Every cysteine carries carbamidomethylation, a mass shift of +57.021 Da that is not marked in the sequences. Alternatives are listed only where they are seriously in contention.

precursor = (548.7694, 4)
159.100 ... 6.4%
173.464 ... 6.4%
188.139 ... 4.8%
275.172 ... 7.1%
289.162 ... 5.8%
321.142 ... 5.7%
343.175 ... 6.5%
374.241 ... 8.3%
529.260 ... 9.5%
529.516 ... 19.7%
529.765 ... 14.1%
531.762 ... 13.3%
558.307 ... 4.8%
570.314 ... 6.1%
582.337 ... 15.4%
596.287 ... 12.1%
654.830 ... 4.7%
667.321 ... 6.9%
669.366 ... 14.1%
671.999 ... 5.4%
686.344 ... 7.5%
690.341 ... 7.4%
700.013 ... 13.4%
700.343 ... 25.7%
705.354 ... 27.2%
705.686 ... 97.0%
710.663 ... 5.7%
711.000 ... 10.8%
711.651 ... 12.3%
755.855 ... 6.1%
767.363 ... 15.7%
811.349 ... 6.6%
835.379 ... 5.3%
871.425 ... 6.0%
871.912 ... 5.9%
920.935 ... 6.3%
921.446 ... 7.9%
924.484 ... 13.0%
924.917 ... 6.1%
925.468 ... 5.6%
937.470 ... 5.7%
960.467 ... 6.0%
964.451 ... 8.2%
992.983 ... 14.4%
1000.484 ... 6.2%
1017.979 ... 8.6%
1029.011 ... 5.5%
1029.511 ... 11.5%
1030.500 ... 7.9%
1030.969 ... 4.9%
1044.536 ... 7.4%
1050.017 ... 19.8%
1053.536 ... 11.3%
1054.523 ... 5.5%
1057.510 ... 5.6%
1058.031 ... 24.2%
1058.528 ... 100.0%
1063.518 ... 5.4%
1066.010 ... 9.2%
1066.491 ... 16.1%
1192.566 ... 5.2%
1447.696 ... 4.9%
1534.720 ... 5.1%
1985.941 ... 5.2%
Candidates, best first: {"STDQPTTSAGDRTLDLSRDR": "90%"}
PTMs: none
Calculated monoisotopic mass: 2191.0465 Da
Precursor mass error: +0.9 ppm
Protein: RIKEN cDNA 2900026A02 gene (2900026A02Rik, A0A1B0GR85)
Position in protein: 1078-1097
Species: Mus musculus
Assigned peaks:
159.100 ... 6.4% z1
173.464 ... 6.4% unassigned
188.139 ... 4.8% unassigned
275.172 ... 7.1% unassigned
289.162 ... 5.8% unassigned
321.142 ... 5.7% c3
343.175 ... 6.5% unassigned
374.241 ... 8.3% unassigned
529.260 ... 9.5% unassigned
529.516 ... 19.7% unassigned
529.765 ... 14.1% unassigned
531.762 ... 13.3% unassigned
558.307 ... 4.8% z9++
570.314 ... 6.1% unassigned
582.337 ... 15.4% unassigned
596.287 ... 12.1% unassigned
654.830 ... 4.7% unassigned
667.321 ... 6.9% unassigned
669.366 ... 14.1% unassigned
671.999 ... 5.4% unassigned
686.344 ... 7.5% unassigned
690.341 ... 7.4% unassigned
700.013 ... 13.4% unassigned
700.343 ... 25.7% unassigned
705.354 ... 27.2% unassigned
705.686 ... 97.0% unassigned
710.663 ... 5.7% unassigned
711.000 ... 10.8% unassigned
711.651 ... 12.3% unassigned
755.855 ... 6.1% unassigned
767.363 ... 15.7% unassigned
811.349 ... 6.6% unassigned
835.379 ... 5.3% c8
871.425 ... 6.0% unassigned
871.912 ... 5.9% unassigned
920.935 ... 6.3% unassigned
921.446 ... 7.9% unassigned
924.484 ... 13.0% unassigned
924.917 ... 6.1% unassigned
925.468 ... 5.6% unassigned
937.470 ... 5.7% unassigned
960.467 ... 6.0% c18++
964.451 ... 8.2% unassigned
992.983 ... 14.4% unassigned
1000.484 ... 6.2% unassigned
1017.979 ... 8.6% c19++
1029.011 ... 5.5% unassigned
1029.511 ... 11.5% unassigned
1030.500 ... 7.9% unassigned
1030.969 ... 4.9% unassigned
1044.536 ... 7.4% unassigned
1050.017 ... 19.8% unassigned
1053.536 ... 11.3% unassigned
1054.523 ... 5.5% unassigned
1057.510 ... 5.6% unassigned
1058.031 ... 24.2% unassigned
1058.528 ... 100.0% unassigned
1063.518 ... 5.4% unassigned
1066.010 ... 9.2% unassigned
1066.491 ... 16.1% unassigned
1192.566 ... 5.2% unassigned
1447.696 ... 4.9% c14-H
1534.720 ... 5.1% unassigned
1985.941 ... 5.2% unassigned

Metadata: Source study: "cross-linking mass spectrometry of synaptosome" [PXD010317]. Derived from Mus musculus. Sample details: run type: fraction series; strain: C57BL/6; material: cerebellum; extract: synaptosome fraction; treatment: DSSO cross-linking; fraction: SCX fraction 17. The enzyme used for digestion was trypsin. Fragmentation by ETD; spectra measured on LTQ Orbitrap Elite.